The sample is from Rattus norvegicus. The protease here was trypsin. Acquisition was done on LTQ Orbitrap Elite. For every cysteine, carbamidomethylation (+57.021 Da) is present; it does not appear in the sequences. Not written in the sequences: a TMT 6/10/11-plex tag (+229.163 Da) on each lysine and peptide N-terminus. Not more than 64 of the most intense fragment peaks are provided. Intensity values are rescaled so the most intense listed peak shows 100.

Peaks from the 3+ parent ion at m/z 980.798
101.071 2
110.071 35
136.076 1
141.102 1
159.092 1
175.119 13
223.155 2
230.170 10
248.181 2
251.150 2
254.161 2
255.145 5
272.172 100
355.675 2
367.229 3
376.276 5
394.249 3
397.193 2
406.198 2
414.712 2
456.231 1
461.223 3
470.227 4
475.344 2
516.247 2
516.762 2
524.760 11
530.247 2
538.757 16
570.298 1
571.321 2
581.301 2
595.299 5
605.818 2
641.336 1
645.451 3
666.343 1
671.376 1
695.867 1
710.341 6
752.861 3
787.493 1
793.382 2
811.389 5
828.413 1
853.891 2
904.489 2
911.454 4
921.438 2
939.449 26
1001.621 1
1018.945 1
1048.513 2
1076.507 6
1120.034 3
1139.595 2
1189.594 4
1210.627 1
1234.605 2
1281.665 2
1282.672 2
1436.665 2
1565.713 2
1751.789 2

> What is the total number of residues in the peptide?
Its length is 23 residues.

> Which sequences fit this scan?
HNNDTQHIWESDSNEFSVIADPR 99%

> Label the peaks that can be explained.
mz,ion
175.119,y(1)
272.172,y(2)
571.321,y(5)
904.489,y(8)
1234.605,y(11)
1436.665,y(13)
1565.713,y(14)
1751.789,y(15)
367.229,b(1)
710.341,b(4)
355.675,b(4)++
811.389,b(5)
406.198,b(5)++
939.449,b(6)
470.227,b(6)++
1076.507,b(7)
538.757,b(7)++
1189.594,b(8)
595.299,b(8)++
752.861,b(10)++
853.891,b(12)++
1018.945,b(15)++
254.161,y(2)-H2O
255.145,y(2)-NH3
793.382,b(5)-H2O
397.193,b(5)-H2O++
921.438,b(6)-H2O
461.223,b(6)-H2O++
530.247,b(7)-NH3++
911.454,a(6)
1048.513,a(7)
223.155,int. HI-CO
251.150,int. HI
516.247,int. IWES
101.071,Imm-Q
110.071,Imm-H
159.092,Imm-W
230.170,intact tag

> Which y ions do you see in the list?
y1, y2, y5, y8, y11, y13, y14 and y15.

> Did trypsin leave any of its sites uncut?
It has none.

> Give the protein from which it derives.
Endoplasmin (Hsp90b1, Q66HD0), residues 215 to 237.